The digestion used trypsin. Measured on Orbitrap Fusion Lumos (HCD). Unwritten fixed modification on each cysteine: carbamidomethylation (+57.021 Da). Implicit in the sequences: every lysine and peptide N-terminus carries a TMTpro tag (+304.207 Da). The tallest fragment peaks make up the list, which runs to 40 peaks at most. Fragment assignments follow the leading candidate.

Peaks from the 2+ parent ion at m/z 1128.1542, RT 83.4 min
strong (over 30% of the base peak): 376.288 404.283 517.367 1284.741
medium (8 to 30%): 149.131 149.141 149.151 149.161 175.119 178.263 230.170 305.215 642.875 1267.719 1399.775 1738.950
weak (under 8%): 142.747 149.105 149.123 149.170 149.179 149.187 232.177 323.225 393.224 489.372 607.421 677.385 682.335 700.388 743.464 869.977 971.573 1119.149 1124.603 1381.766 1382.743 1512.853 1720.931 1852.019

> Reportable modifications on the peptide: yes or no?
Yes, the peptide bears deamidation on N6.

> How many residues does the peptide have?
15 residues in total.

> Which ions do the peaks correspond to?
175.119 y1
393.224 y3
682.335 y6
1284.741 y9
642.875 y9++
1399.775 y10
700.388 y10++
1512.853 y11
1738.950 y13
869.977 y13++
1852.019 y14
404.283 b1
517.367 b2
743.464 b4
971.573 b6
1267.719 y9-NH3
1381.766 y10-H2O
1382.743 y10-NH3
1720.931 y13-H2O
376.288 a1
489.372 a2
1119.149 precursor-H2O++
305.215 whole tag

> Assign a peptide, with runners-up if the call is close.
VIPELN(deam)GKLTGMAFR
ID confidence: 0.99

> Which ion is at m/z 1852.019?
The peak at m/z 1852.019 is y14: the last 14 residues (IPELNGKLTGMAFR), charge 1+.

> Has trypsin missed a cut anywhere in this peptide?
1 skipped, after K8.